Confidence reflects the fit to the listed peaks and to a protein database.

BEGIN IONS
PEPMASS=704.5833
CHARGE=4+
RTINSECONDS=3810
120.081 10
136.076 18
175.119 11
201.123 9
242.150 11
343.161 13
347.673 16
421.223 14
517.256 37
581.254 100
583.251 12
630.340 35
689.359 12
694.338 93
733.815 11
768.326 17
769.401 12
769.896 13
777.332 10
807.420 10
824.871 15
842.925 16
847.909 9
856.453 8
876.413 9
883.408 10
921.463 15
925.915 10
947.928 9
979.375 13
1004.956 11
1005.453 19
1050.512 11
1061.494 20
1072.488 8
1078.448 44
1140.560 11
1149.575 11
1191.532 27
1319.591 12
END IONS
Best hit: ADYEDHTFVLQM[Oxidation]SIVENIIC[Carbamidomethyl]VM[Oxidation]R
Estimated probability: 0.99
Modifications: oxidation on M12, carbamidomethylation on C20 and oxidation on M22 | Theoretical neutral mass: 2814.3027 Da | Precursor error: +0.5 ppm | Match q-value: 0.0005 | Protein: Condensin complex subunit capg-1 (capg-1, G5EFJ4) | Species: Caenorhabditis elegans | Measured neutral mass: 2814.304 Da | Order not shown by the fragments: A1-F8, V21-M22
Marked peaks: 120.08 = imm F | 136.08 = imm Y | 175.12 = y1 | 201.12 = internal SI | 242.15 = internal LQ | 343.16 = internal VEN | 347.67 = y5^2+ | 421.22 = y3 | 517.26 = y4-CH4SO | 581.25 = y4 | 630.34 = y5-CH4SO | 694.34 = y5 | 733.82 = b12^2+ | 768.33 = b13-H2O^2+ | 777.33 = b13^2+ | 807.42 = y6 | 824.87 = b14-H2O^2+ | 883.41 = b15^2+ | 921.46 = y7 | 947.93 = b16^2+ | 979.38 = b8 | 1004.96 = b17^2+ | 1005.45 = b17^2+ M+1 | 1050.51 = y8 | 1061.49 = b18^2+ | 1078.45 = b9 | 1149.58 = y9 | 1191.53 = b10 | 1319.59 = b11

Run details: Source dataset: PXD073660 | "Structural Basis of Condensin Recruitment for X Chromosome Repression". The sample was prepared from Caenorhabditis elegans. Conditions of this sample: treatment: BS3 cross-linking; dose: 0.5 mM BS3; extract: in-gel trypsin digest of cross-linked bands. Peptides were generated by digestion with trypsin. The peptides were measured on Orbitrap Ascend.